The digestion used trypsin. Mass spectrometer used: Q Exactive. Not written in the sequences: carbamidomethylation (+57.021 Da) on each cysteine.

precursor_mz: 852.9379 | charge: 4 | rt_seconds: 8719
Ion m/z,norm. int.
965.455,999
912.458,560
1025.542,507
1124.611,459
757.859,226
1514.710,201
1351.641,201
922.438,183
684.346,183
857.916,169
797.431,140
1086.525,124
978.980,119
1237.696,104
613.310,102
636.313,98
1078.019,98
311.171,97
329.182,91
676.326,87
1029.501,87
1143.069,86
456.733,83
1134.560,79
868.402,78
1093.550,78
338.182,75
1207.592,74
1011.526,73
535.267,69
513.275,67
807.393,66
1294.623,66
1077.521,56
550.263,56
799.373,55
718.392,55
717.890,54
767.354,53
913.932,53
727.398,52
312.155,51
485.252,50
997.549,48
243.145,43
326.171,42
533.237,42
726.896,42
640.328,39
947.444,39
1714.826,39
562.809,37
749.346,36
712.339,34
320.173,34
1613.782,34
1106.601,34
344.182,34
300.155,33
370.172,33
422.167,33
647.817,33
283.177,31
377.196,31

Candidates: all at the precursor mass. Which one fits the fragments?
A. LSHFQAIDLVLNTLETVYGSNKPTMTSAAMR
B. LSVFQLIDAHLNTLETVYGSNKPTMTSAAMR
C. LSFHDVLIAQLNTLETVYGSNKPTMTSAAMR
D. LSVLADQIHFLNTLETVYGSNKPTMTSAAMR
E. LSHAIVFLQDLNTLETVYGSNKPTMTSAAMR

A; LSHFQAIDLVLNTLETVYGSNKPTMTSAAMR. How many b and y ions does each candidate match? 37 for A, 28 for B, 29 for C, 29 for D and 29 for E.

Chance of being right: 99%
Labelled peaks:
243.145  int(NK)
300.155  int(AID)
311.171  int(LNT-H2O)
320.173  b3-H2O
326.171  int(TLE-H2O)
329.182  int(LNT)
338.182  b3
344.182  int(TLE)
377.196  y3
422.167  int(YGSN)
456.733  b8++
485.252  b4
513.275  b9++
535.267  y5
562.809  b10++
613.310  b5
636.313  y6
647.817  y12++
676.326  y13++
684.346  b6
717.890  b13-H2O++
718.392  b13-H2O++ 13C
726.896  b13++
727.398  b13++ 13C
749.346  y7-H2O
757.859  y14++
767.354  y7
797.431  b7
807.393  y15++
857.916  y16++
868.402  y8
912.458  b8
913.932  y17-NH3++
922.438  y17++
947.444  y9-H2O
965.455  y9
978.980  y18++
997.549  a9
1011.526  b28+++
1025.542  b9
1029.501  y19++
1077.521  y20-H2O++
1078.019  y20-NH3++
1086.525  y20++
1093.550  y10
1106.601  b10-H2O
1124.611  b10
1134.560  y21-NH3++
1143.069  y21++
1207.592  y11
1237.696  b11
1294.623  y12
1351.641  y13
1514.710  y14
1613.782  y15
1714.826  y16